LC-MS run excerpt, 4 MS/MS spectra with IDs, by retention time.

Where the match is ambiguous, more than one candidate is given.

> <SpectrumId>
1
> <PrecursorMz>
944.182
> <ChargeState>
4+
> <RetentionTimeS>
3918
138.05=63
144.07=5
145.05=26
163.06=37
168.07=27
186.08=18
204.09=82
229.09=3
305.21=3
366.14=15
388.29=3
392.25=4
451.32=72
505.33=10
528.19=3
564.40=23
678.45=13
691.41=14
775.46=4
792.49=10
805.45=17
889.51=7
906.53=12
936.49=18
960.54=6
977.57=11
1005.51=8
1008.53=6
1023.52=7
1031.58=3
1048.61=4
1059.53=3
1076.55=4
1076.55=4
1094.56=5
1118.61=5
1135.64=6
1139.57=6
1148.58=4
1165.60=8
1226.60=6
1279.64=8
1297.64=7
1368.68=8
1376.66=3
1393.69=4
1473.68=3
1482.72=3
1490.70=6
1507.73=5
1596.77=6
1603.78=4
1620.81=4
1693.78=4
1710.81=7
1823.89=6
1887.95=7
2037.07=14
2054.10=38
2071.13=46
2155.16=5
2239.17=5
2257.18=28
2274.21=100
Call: (tmtpro)-SLWN(HexNAc2Hex8)MSAANNNIK(tmtpro)
Posterior probability: 90%
Other contenders: nothing close
Theoretical neutral mass: 3772.6991 Da
Cleavages seen: 12 of 12
Precursor neutral mass: 3772.699 Da
Residues whose order the peaks leave open: none
Fragment assignments:
138.05 HexNAc fragment
144.07 HexNAc fragment
168.07 HexNAc-2H2O
186.08 HexNAc-H2O
204.09 HexNAc
229.09 NN internal
305.21 whole tag
366.14 HexHexNAc
392.25 b1
451.32 y1
505.33 b2
528.19 Hex2HexNAc
564.40 y2
678.45 y3
691.41 b3
775.46 y4-NH3
792.49 y4
805.45 b4
889.51 y5-NH3
906.53 y5
936.49 b5
960.54 y6-NH3
977.57 y6
1005.51 b6-H2O
1023.52 b6
1031.58 y7-NH3
1048.61 y7
1076.55 b7-H2O
1094.56 b7
1118.61 y8-NH3
1135.64 y8
1148.58 b8-NH3
1165.60 b8
1279.64 b9
1376.66 b10-NH3
1393.69 b10
1490.70 b11-NH3
1507.73 b11
1603.78 b12-NH3
1620.81 b12
2071.13 Y0
2274.21 Y1

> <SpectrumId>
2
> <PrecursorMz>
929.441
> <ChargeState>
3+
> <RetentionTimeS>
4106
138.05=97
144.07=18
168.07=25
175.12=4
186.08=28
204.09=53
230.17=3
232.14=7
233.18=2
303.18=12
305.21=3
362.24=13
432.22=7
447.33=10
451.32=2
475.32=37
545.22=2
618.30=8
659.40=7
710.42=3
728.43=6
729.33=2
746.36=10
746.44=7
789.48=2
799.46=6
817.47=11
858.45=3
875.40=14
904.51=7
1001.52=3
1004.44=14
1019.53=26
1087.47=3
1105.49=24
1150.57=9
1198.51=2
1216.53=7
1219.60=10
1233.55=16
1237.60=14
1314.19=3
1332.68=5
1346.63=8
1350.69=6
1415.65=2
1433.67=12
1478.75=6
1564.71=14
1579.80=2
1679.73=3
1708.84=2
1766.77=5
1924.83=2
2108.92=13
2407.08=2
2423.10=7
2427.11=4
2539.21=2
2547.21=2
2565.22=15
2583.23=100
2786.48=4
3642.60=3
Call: (tmtpro)-GLPSSASDMSLQTEEQWEAGR with O-linked sugar of composition HexNAc1 (+203.079 Da) (unlocalised)
Posterior probability: 90%
Other contenders: nothing close
Precursor neutral mass: 2785.301 Da
Fragment assignments:
138.05 HexNAc fragment
144.07 HexNAc fragment
168.07 HexNAc-2H2O
175.12 y1
186.08 HexNAc-H2O
204.09 HexNAc
232.14 y2
303.18 y3
305.21 whole tag
362.24 b1
432.22 y4
447.33 a2
475.32 b2
545.22 PSSASD internal
618.30 y5
659.40 b4
728.43 b5-H2O
729.33 y6-NH3
746.36 y6
746.44 b5
789.48 a6
799.46 b6-H2O
817.47 b6
875.40 y7
904.51 b7
1001.52 b8-H2O
1004.44 y8
1019.53 b8
1087.47 y9-H2O
1105.49 y9
1150.57 b9
1216.53 y10-NH3
1219.60 b10-H2O
1233.55 y10
1237.60 b10
1332.68 b11-H2O
1346.63 y11
1350.69 b11
1415.65 y12-H2O
1433.67 y12
1478.75 b12
1564.71 y13
1579.80 b13
1679.73 y14
1708.84 b14
1766.77 y15
1924.83 y17
2108.92 y19
2583.23 Y0

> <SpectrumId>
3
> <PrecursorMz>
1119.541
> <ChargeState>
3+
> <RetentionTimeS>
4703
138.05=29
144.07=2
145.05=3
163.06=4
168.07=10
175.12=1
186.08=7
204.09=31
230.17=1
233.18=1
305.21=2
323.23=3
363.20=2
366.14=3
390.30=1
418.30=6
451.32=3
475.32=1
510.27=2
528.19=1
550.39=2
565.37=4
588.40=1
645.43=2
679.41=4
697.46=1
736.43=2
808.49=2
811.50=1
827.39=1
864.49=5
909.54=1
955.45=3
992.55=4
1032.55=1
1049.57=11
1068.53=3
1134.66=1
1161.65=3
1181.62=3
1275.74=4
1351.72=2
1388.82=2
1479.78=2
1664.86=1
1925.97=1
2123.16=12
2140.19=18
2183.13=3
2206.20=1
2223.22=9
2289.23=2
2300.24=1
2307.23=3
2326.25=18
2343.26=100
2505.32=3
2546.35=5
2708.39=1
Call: (tmtpro)-LFNGQQGIIIQN(HexNAc2Hex5)FSTR
Posterior probability: 90%
Other contenders: nothing close
Theoretical neutral mass: 3355.5990 Da
Cleavages seen: 12 of 15
Precursor neutral mass: 3355.601 Da
Residues whose order the peaks leave open: Q11-N12, S14-T15
Fragment assignments:
138.05 HexNAc fragment
144.07 HexNAc fragment
168.07 HexNAc-2H2O
175.12 y1
186.08 HexNAc-H2O
204.09 HexNAc
305.21 whole tag
363.20 y3
366.14 HexHexNAc
390.30 a1
418.30 b1
510.27 y4
528.19 Hex2HexNAc
565.37 b2
679.41 b3
736.43 b4
864.49 b5
992.55 b6
1032.55 b7-NH3
1049.57 b7
1275.74 b9
1388.82 b10
2140.19 Y0
2343.26 Y1
2546.35 Y2
2708.39 Y3

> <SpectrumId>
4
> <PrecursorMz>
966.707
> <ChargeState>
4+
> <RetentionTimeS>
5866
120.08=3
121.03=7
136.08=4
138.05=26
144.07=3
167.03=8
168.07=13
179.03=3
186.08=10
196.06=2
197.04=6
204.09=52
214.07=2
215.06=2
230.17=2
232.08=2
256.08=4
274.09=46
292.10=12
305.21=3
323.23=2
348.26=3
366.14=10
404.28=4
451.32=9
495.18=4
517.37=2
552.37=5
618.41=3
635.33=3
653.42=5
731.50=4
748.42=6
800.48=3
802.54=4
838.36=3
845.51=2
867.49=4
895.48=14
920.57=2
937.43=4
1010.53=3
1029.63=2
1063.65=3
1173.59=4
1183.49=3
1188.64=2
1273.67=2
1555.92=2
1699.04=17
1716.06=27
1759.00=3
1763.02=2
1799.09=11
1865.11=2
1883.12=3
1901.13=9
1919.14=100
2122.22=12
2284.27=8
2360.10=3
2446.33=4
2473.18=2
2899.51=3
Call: (tmtpro)-VLTLAN(HexNAc3Hex5Fuc1NeuAc2)FTTK(tmtpro)
Posterior probability: 90%
Other contenders: nothing close
Theoretical neutral mass: 3862.7988 Da
Cleavages seen: 9 of 9
Precursor neutral mass: 3862.799 Da
Residues whose order the peaks leave open: none
Fragment assignments:
120.08 imm. F
138.05 HexNAc fragment
144.07 HexNAc fragment
168.07 HexNAc-2H2O
186.08 HexNAc-H2O
204.09 HexNAc
274.09 NeuAc-H2O
292.10 NeuAc
305.21 whole tag
366.14 HexHexNAc
404.28 b1
451.32 y1
517.37 b2
552.37 y2
618.41 b3
653.42 y3
731.50 b4
800.48 y4
802.54 b5
1063.65 b7
1716.06 Y0
1919.14 Y1
2122.22 Y2
2284.27 Y3
2446.33 Y4

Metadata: In terms of species, the sample is from Rattus norvegicus. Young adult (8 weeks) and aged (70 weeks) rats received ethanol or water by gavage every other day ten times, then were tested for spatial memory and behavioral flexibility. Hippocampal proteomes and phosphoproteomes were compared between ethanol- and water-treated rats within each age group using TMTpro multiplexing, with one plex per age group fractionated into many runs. The sample: material: hippocampus; time: aged (70 weeks old at start); tmt mix: ethanol gavage and water gavage rats; fraction: 13. The peptides result from digestion with trypsin. Data acquired on Q Exactive HF.